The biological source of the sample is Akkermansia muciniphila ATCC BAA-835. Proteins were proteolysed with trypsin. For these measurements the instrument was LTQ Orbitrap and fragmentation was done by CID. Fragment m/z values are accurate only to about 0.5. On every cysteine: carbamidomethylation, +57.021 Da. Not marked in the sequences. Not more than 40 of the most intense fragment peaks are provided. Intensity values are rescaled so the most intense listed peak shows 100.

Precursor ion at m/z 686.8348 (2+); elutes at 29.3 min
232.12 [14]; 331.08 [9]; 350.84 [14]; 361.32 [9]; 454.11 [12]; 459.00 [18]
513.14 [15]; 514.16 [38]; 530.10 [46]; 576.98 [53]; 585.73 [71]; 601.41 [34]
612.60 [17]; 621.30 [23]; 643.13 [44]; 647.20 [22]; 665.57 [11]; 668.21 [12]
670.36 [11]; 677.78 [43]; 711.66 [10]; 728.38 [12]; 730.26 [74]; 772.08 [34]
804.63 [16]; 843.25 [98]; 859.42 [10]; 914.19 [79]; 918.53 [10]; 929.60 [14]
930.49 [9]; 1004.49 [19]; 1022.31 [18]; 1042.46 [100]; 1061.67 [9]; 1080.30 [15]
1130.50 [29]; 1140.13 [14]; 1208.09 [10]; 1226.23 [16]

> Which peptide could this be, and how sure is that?
MAQQALESYGFK (very high)

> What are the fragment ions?
- 350.84: y(3) +GFK
- 514.16: y(4) +Y
- 601.41: y(5) +S
- 730.26: y(6) +E
- 843.25: y(7) +L
- 914.19: y(8) +A
- 1042.46: y(9) +Q
- 585.73: y(10)^2+ +Q
- 621.30: y(11)^2+ +A
- 331.08: b(3) +MAQ
- 459.00: b(4) +Q
- 530.10: b(5) +A
- 643.13: b(6) +L
- 772.08: b(7) +E
- 859.42: b(8) +S
- 1022.31: b(9) +Y
- 1226.23: b(11) +GF
- 513.14: b(5)-17
- 677.78: precursor-18^2+

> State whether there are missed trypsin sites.
Count: 0.

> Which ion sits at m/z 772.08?
Ion b(7) is the peak at m/z 772.08: the first 7 residues (MAQQALE), charge 1+.

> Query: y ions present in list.
y3, y4, y5, y6, y7, y8, y9, y10 and y11.

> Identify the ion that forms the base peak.
The signal at m/z 1042.46 corresponds to y(9), namely the last 9 residues (QALESYGFK), charge 1+.